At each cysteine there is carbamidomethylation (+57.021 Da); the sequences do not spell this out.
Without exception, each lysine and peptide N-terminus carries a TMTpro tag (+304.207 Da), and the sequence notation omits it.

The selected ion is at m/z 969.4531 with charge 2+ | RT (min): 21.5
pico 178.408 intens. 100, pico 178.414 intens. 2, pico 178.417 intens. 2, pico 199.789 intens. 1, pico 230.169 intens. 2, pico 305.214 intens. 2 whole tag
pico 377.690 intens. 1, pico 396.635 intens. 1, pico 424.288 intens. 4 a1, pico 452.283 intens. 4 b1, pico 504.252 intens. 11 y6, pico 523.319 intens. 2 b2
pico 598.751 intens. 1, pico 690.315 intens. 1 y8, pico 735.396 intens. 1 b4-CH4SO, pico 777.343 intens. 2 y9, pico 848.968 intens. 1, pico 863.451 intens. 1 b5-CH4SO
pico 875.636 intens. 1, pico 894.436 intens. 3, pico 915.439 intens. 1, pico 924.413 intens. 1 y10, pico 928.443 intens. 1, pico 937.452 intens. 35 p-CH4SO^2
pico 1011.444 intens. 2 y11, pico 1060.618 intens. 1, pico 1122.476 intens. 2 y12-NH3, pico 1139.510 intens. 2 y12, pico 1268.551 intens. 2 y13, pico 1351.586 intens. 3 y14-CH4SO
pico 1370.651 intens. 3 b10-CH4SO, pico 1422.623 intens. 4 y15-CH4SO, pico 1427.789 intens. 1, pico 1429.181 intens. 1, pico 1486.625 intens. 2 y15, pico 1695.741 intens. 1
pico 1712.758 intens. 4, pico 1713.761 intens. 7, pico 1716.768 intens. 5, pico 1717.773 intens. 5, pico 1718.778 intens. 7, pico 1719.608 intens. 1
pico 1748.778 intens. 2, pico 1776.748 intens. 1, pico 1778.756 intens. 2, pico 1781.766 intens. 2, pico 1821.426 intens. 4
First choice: FAM[+15.9949]EQSFSADTGGGGR [90%]
Calculated mass: 1936.8910 Da | Precursor mass error: +0.3 ppm | Cleavages seen: 9 of 15 | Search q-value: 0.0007 | Protein: E3 ubiquitin-protein ligase UBR4 (UBR4, Q5T4S7) | Residues: 4968-4983 | Observed mass: 1936.892 Da | Order not shown by the fragments: A9-D10, T11-R16

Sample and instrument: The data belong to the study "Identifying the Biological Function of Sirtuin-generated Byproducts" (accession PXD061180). The sample was taken from Homo sapiens. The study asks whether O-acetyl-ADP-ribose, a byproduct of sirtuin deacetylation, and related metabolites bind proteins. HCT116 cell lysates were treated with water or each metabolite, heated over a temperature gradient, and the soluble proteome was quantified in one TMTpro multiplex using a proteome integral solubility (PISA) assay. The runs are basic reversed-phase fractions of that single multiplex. Sample details: strain: HCT116; material: cell lysate; extract: soluble fraction after 48-58 °C heat gradient; multiplexed treatments: water control, O-acetyl-ADP-ribose, ADP-ribose, nicotinamide, NAD, AMP (1 mM each). Digestion: trypsin. MS instrument: Orbitrap Fusion Lumos | fragmentation: HCD.